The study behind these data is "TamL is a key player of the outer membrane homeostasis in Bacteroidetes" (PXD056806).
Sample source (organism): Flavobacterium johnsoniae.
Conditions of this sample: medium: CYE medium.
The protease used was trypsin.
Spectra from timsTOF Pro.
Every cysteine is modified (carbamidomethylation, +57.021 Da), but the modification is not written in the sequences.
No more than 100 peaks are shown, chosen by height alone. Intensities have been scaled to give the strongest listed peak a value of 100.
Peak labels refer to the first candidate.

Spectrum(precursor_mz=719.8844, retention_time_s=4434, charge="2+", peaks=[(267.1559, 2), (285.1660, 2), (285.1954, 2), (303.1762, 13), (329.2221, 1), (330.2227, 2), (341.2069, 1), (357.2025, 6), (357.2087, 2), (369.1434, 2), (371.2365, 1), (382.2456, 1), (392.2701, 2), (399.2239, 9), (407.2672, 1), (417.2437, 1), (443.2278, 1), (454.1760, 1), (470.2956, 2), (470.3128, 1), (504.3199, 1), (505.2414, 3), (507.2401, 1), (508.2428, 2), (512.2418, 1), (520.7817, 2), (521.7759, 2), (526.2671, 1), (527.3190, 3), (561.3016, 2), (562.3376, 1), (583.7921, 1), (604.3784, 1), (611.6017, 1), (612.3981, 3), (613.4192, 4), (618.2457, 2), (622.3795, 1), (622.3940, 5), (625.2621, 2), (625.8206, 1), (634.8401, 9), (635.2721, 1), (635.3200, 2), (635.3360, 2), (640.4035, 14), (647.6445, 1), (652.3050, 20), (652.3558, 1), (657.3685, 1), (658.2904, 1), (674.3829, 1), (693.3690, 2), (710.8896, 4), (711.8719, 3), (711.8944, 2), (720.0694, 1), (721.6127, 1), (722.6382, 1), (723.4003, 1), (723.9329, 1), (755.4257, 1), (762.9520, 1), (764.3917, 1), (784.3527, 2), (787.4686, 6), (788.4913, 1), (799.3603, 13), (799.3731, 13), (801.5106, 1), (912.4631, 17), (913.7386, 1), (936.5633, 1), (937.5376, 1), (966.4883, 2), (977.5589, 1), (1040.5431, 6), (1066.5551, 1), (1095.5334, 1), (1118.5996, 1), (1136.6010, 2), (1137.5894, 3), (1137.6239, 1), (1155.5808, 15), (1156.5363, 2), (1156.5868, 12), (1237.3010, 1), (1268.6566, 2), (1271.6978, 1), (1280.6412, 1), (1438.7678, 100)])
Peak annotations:
| m/z | ion |
|---|---|
| 303.18 | y2 |
| 505.24 | y4 |
| 652.31 | y5 |
| 799.37 | y6 |
| 912.46 | y7 |
| 1040.54 | y8 |
| 520.78 | y8²⁺ |
| 1155.58 | y9 |
| 1268.66 | y10 |
| 634.84 | y10²⁺ |
| 399.22 | b4 |
| 527.32 | b5 |
| 640.40 | b6 |
| 787.47 | b7 |
| 1136.60 | b10 |
| 285.17 | y2-H2O |
| 635.27 | y5-NH3 |
| 1137.59 | y9-H2O |
| 625.82 | y10-H2O²⁺ |
| 622.39 | b6-H2O |
| 1118.60 | b10-H2O |
| 710.89 | precursor-H2O²⁺ |
| 1438.77 | precursor |
| 470.30 | int IIDK |
| 635.34 | y10²⁺ iso1 |
| 1156.59 | y9 iso1 |
Best hit: GIIDKLFFSDQR (high, 99%)
Mods: none; Formula: C66H103N17O19; Theoretical neutral mass: 1437.7616 Da; Share of listed intensity explained: 72%; Source protein: DNA-directed RNA polymerase subunit beta (rpoB, A5FIJ3)